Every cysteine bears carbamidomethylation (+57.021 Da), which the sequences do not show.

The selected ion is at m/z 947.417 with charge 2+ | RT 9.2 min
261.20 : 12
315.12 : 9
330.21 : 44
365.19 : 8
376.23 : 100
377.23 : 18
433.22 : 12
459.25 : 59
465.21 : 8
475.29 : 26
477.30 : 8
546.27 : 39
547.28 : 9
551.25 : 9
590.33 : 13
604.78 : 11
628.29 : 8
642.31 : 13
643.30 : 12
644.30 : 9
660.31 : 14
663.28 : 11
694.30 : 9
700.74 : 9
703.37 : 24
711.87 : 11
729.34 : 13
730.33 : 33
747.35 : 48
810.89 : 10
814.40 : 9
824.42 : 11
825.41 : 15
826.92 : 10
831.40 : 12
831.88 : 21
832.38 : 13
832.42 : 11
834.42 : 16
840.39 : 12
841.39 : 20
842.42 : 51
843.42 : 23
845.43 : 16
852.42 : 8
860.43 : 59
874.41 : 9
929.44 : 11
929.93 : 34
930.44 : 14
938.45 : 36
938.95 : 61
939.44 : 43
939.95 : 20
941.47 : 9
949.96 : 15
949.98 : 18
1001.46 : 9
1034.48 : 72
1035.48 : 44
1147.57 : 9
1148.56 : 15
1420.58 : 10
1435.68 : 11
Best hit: TIDESNSISDENNVDNK [99%]
Modified residues: none
Share of listed intensity explained: 58%
Bonds covered: 12 of 16
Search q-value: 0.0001
Protein: Vacuolar protein sorting-associated protein 41 (VPS41, P38959)
Order taken from the database: T1-I2, S9-D10, N16-K17
Peaks accounted for:
261.20	y2
330.21	b3
376.23	y3
377.23	y3 iso1
459.25	b4
475.29	y4
546.27	b5
547.28	b5 iso1
642.31	b6-H2O
660.31	b6
703.37	y6
729.34	b7-H2O
730.33	b7-NH3
747.35	b7
814.40	y7-H2O
832.38	y7
840.39	y15++
842.42	b8-H2O
860.43	b8
929.44	b9-H2O or y8-H2O
930.44	b9-NH3 or y8-NH3
938.45	parent-H2O++
1034.48	y9
1035.48	y9 iso1
1147.57	y10
1435.68	y13

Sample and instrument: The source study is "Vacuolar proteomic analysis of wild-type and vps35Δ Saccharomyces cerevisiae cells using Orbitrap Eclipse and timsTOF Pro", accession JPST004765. Origin (species): Saccharomyces cerevisiae. Label-free proteomics of vacuoles isolated from wild-type and vps35Δ (retromer-deficient) Saccharomyces cerevisiae BY4741 cells harvested at stationary phase. The aim is to identify retromer cargoes that accumulate on vacuoles when retromer fails and that promote vacuolar membrane curvature linked to lipid droplet degradation. Sample details: strain: BY4741; material: isolated vacuoles; genotype: vps35 deletion; time: stationary phase. Enzyme: trypsin. Fragment masses are of low resolution, good to about 0.5 m/z.